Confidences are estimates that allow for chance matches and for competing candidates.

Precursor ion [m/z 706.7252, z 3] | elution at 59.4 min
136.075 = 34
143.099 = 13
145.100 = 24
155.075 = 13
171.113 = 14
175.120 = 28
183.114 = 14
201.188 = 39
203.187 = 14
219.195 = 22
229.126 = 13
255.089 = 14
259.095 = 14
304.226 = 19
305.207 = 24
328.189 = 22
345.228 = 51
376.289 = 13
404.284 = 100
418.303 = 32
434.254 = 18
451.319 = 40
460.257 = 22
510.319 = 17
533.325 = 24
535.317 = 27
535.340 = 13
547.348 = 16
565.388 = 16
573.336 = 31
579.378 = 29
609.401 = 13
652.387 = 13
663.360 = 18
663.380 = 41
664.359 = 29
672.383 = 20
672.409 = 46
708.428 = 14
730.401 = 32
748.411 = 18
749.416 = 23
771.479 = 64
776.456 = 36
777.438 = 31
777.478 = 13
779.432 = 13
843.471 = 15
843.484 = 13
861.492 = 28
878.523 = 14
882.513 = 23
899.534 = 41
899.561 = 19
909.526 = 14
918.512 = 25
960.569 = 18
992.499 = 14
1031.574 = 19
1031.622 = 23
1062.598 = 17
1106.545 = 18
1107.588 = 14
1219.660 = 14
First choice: [iTRAQ8plex]-VMQLTDNIQVVLDAVR (almost certain)
PTMs: an iTRAQ 8-plex tag on the N-terminus
Formula: C85[13C]7H160N25[15N]O28S
Intensity explained: 38%
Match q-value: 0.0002
Measured neutral mass: 2117.154 Da
Residues whose order the peaks leave open: T5-I8, A14-V15
Labelled peaks: 404.284 is b1, 771.479 is y7, 345.228 is y3, 672.409 is y6, 899.534 is y8, 663.380 is b3, 776.456 is b4, 573.336 is y5, 175.120 is y1, 535.317 is b2, 882.513 is y8-NH3, 460.257 is y4, 328.189 is y6-NH3 2+, 663.360 is y12-NH3 2+, 1219.660 is b8, 376.289 is a1

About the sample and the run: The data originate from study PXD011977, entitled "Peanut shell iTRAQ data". Taxonomy: Arachis hypogaea. Conditions of this sample: run type: fraction series; material: shell; extract: high-pH reversed-phase peptide fraction; itraq channels: mixed treatment conditions. Cleavage enzyme: trypsin. Spectrometer: TripleTOF 5600.